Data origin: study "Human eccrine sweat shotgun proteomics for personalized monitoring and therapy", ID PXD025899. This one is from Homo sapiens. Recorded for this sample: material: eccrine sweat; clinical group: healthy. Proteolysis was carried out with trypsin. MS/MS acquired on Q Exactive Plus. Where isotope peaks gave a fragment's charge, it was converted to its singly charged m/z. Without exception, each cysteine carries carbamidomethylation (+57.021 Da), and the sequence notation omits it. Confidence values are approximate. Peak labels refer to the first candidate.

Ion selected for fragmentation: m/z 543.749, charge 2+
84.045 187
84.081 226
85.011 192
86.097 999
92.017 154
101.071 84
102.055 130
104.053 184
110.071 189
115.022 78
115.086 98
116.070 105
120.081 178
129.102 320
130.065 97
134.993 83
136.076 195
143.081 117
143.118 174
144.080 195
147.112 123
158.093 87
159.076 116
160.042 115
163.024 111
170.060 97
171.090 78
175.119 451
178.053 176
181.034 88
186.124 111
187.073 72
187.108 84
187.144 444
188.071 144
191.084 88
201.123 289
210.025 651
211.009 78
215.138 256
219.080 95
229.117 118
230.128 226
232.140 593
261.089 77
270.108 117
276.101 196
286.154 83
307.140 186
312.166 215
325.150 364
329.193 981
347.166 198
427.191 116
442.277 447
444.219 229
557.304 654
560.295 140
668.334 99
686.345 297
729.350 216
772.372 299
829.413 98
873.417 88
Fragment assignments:
* 175.12 = y1+
* 232.14 = y2+
* 329.19 = y3+
* 442.28 = y4+
* 557.30 = y5+
* 686.35 = y6+
* 270.11 = b3+
* 158.09 = y1-NH3+
* 312.17 = y3-NH3+
* 668.33 = y6-H2O+
* 84.05 = a1+
* 86.10 = imm(L/I)
* 101.07 = imm(Q)
* 102.06 = imm(E)
* 104.05 = imm(M)
Potential peptides:
1. [-17.0265]-QASMEDIPGR [near certain, 99%]
Elemental formula: C44H71N13O17S
Matched intensity: 40%
Bond coverage: 7 of 9
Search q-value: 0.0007
Measured neutral mass: 1085.483 Da